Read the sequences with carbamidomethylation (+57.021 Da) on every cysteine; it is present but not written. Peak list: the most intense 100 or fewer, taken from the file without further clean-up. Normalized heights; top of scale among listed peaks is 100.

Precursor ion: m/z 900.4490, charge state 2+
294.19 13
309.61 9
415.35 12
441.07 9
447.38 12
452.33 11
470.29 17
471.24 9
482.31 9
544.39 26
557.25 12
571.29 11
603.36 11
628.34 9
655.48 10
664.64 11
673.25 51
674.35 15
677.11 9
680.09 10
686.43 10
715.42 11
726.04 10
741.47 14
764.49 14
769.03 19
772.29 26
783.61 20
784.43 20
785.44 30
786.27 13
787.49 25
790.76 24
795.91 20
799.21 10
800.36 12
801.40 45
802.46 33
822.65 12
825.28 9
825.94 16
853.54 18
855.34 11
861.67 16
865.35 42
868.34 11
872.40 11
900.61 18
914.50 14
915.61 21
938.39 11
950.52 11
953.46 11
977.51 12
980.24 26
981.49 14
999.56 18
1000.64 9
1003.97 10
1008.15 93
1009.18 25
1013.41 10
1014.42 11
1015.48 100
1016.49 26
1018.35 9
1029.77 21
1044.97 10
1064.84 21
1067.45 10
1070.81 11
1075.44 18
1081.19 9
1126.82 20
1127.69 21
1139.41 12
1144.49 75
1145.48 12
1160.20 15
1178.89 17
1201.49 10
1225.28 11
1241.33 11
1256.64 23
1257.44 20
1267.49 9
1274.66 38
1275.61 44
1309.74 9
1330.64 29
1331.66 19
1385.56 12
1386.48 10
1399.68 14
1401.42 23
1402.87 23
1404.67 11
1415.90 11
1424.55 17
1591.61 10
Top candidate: AVEVAWETLQEEFSR[Label:13C(6)] - very high, 99%
PTMs: a heavy SILAC label on R15
Molecular formula: C74[13C]6H120N20O27
Monoisotopic mass: 1798.8833 Da
Error: +0.1 ppm
Share of listed intensity explained: 37%
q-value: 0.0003
From protein: Dynamin-like GTPase OPA1, mitochondrial (OPA1, O60313)
Species: Homo sapiens
Measured neutral mass: 1798.883 Da
Order not shown by the fragments: V2-A5, F13-R15
Annotated peaks: 1015.48 [y8]; 1144.49 [y9]; 673.25 [y5]; 801.40 [y6]; 865.35 [y14++]; 785.44 [b7]; 1330.64 [y10]; 1016.49 [y8 M+1]; 544.39 [y4]; 1256.64 [b11]; 1127.69 [b10]; 1257.44 [b11 M+1]; 1331.66 [y10 M+1]; 999.56 [b9]; 470.29 [b5]; 674.35 [y5 M+1]; 981.49 [b9-H2O]; 914.50 [y7]; 786.27 [b7 M+1]; 1385.56 [b12]; 415.35 [y3]; 1145.48 [y9 M+1]; 452.33 [b5-H2O]; 868.34 [b8-H2O]; 1386.48 [b12 M+1]; 1000.64 [b9 M+1]; 628.34 [a6]

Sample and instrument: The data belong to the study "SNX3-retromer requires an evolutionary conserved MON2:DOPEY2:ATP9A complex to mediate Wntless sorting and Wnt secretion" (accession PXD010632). Organism of origin: Homo sapiens. The sample: strain: RPE-1; material: cell lysate; extract: GFP nanotrap immunoprecipitation; silac channels: GFP (light), GFP-SNX3 (medium), GFP-SNX12 (heavy). Digest: trypsin. Instrument: LTQ Orbitrap Velos; fragmentation: CID. Fragment tolerance: 0.5 m/z.